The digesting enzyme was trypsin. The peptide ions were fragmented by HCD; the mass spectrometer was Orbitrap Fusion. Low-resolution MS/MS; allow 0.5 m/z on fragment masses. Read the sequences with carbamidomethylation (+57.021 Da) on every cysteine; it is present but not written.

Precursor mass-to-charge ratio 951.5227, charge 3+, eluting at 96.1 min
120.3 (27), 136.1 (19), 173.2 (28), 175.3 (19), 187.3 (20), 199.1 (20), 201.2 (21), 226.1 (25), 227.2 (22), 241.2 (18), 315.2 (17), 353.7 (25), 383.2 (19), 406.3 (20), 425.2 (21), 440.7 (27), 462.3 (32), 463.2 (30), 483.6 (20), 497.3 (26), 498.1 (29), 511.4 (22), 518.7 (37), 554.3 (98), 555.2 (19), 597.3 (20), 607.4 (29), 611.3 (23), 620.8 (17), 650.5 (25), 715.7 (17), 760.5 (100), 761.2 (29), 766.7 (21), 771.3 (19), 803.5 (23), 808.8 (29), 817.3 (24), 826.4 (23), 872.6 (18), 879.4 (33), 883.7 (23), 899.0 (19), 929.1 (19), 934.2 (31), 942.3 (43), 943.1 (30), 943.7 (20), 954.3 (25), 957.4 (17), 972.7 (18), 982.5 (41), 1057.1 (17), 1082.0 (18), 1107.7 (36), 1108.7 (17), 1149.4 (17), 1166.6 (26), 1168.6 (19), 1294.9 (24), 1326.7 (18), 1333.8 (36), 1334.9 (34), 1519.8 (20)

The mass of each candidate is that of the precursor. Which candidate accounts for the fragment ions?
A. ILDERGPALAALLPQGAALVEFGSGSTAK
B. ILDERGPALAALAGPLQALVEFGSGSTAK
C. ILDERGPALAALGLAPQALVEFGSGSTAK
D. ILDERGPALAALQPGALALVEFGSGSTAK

(A)
Match counts for b and y ions: 20 for A, 15 for B, 15 for C and 14 for D.

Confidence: almost certain
Assignments:
406.3: y4+
607.4: y7+
982.5: y10+
1166.6: y12+
1519.8: y16+
760.5: y16++
817.3: y17++
483.6: b9++
518.7: b10++
1107.7: b11+
554.3: b11++
1333.8: b13+
808.8: b16++
879.4: b18++
201.2: y2-NH3+
199.1: a2+
1108.7: b11+ 13C
1334.9: b13+ 13C